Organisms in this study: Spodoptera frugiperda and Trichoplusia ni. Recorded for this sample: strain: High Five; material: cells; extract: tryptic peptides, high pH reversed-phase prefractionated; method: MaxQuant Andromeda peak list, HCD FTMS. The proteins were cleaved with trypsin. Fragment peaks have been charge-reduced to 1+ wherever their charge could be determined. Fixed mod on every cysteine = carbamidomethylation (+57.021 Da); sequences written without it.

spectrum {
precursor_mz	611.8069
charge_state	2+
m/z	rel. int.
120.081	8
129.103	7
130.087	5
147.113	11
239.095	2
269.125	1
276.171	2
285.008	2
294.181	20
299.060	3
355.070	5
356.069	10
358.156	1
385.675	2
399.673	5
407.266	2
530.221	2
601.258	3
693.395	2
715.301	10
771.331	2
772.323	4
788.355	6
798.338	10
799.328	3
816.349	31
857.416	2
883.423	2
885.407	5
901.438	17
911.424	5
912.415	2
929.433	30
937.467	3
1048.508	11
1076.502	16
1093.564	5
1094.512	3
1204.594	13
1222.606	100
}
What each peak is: y1+ +K (147.113), y2+ +F (294.181), y3+ +L (407.266), y6+ +ANT (693.395), y8+ +DE (937.467), y9+ +R (1093.564), b4+ (530.221), b5+ +A (601.258), b6+ +N (715.301), b6++ (358.156), b7+ +T (816.349), b8+ +L (929.433), b9+ +F (1076.502), y1-H2O+ (129.103), y1-NH3+ (130.087), y2-H2O+ (276.171), b2-NH3+ (269.125), b7-H2O+ (798.338), b7-NH3+ (799.328), b7-H2O++ (399.673), b8-H2O+ (911.424), b8-NH3+ (912.415), a7+ (788.355), a8+ (901.438), a9+ (1048.508), precursor+ (1222.606), immonium F (120.081)
Best hit: ERDEANTLFK
Certainty: 0.99
Modifications: none; Chemical formula: C52H83N15O19; Theoretical neutral mass: 1221.5990 Da; Error: +0.2 ppm